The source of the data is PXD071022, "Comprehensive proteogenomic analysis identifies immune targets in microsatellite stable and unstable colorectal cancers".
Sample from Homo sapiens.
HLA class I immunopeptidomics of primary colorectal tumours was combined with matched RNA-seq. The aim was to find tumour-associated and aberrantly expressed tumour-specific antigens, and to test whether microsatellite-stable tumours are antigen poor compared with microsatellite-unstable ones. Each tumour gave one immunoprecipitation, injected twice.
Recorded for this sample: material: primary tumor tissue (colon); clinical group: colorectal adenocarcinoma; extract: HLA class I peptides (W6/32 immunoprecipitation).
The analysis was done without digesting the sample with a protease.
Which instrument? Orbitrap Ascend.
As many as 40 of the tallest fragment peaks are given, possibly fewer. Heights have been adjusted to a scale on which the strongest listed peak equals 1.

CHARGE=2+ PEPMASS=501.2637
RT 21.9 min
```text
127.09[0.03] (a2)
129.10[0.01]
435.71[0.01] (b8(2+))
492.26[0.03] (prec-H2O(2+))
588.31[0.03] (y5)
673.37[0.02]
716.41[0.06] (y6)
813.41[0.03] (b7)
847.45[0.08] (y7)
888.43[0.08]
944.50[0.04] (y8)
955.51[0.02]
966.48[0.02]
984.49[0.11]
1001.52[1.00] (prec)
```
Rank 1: GPMKRENGL (0.99)
Mods: none
Formula: C41H72N14O13S
Calculated mass: 1000.5124 Da
Precursor error: +0.4 ppm
Matched intensity: 84%
Bonds covered: 6 of 8
From protein: Histidine decarboxylase (HDC, P19113)
Order not shown by the fragments: R5-N7